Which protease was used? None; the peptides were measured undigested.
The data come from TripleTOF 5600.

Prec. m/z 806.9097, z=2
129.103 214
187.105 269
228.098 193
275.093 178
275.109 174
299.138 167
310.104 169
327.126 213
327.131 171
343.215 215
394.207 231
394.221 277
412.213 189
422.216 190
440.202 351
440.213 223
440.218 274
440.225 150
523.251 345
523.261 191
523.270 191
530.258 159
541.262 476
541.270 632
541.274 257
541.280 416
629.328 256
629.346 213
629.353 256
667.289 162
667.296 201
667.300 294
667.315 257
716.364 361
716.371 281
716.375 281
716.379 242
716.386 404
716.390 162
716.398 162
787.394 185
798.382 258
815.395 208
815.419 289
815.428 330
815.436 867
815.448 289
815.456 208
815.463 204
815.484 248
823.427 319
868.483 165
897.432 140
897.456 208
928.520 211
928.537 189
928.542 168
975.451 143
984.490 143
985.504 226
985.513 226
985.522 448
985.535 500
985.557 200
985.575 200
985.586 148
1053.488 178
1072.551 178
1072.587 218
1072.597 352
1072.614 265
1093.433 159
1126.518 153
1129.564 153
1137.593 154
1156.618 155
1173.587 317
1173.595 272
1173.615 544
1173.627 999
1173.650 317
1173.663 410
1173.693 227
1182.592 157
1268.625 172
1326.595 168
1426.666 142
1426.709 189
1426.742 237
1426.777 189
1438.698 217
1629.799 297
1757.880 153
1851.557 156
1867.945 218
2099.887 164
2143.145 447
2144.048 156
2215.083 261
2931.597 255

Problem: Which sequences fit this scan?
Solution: (-17.03)-QNTITSGIVSSAQRPA
Estimated probability: 90%
Could also be: -

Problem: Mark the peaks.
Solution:
y2 187.105
y3 343.215
y6 629.328
y7 716.371
y8 815.436
y9 928.520
y10 985.535
y11 1072.587
y12 1173.627
b3 327.131
b4 440.213
b5 541.262
b9 897.456
b10 984.490
b14 1426.742
y12-NH3 1156.618
b3-NH3 310.104
b5-H2O 523.251
b7-H2O 667.300
a3 299.138

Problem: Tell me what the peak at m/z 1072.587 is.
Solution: Ion: y11. m/z: 1072.587. Corresponds to the last 11 residues (SGIVSSAQRPA), charge 1+.

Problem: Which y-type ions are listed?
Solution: y2, y3, y6, y7, y8, y9, y10, y11 and y12.

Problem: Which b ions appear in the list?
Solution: b3, b4, b5, b9, b10 and b14.